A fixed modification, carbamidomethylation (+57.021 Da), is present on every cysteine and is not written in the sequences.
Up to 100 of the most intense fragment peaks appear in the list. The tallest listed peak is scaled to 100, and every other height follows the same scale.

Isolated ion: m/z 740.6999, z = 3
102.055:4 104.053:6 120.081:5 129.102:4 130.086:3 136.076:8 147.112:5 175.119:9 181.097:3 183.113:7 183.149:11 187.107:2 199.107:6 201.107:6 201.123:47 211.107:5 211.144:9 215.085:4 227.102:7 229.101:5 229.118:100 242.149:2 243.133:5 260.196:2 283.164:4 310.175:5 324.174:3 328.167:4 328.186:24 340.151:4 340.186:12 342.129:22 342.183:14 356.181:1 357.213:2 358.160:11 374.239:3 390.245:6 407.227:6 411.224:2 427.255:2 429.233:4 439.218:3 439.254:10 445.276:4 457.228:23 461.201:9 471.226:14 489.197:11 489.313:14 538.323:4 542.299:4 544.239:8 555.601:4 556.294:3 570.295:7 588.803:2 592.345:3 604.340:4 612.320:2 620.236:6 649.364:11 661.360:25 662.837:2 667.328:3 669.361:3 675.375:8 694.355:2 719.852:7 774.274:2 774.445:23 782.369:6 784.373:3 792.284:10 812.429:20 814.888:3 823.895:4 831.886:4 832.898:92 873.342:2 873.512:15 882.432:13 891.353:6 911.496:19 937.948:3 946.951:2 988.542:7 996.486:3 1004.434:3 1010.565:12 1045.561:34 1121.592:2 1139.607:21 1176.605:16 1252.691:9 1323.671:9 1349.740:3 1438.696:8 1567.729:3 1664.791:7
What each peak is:
| m/z | ion |
|---|---|
| 102.06 | imm(E) |
| 104.05 | imm(M) |
| 136.08 | imm(Y) |
| 175.12 | y1 |
| 199.11 | int. PE-CO |
| 201.12 | a2 |
| 211.11 | b2-H2O |
| 227.10 | int. PE |
| 229.12 | b2 |
| 310.18 | b3-H2O |
| 328.19 | b3 |
| 340.15 | int. EVE-H2O |
| 342.13 | int. PED |
| 358.16 | int. EVE |
| 429.23 | a4 |
| 439.22 | b4-H2O |
| 457.23 | b4 |
| 556.29 | b5 |
| 719.85 | y13^2 |
| 784.37 | y14^2 |
| 823.90 | y15-H2O^2 |
| 832.90 | y15^2 |
| 882.43 | y16^2 |
| 937.95 | y17-H2O^2 |
| 946.95 | y17^2 |
| 996.49 | y18^2 |
| 1323.67 | y12 |
| 1438.70 | y13 |
| 1567.73 | y14 |
| 1664.79 | y15 |
Proposed sequence: VEVEVPEDYMGDVIGDVAKR [fairly confident]
Modifications: none | Elemental formula: C96H154N24O34S | Error: -0.1 ppm | Explained intensity: 46% | Backbone bonds with an ion: 8 of 19 | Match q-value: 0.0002 | Neutral mass: 2219.078 Da

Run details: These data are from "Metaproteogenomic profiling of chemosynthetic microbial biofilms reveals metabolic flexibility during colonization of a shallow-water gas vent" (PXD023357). The sample: organism: microbial mat metagenome (Epsilon- and Gammaproteobacteria); material: filamentous microbial biofilm; setting: shallow-water marine gas vent, about 3 m depth; extract: total protein, Laemmli buffer and urea, in-gel trypsin digest; method: label-free nanoLC-MS/MS, C18, Q Exactive HF, data-dependent acquisition. Cleavage enzyme: trypsin.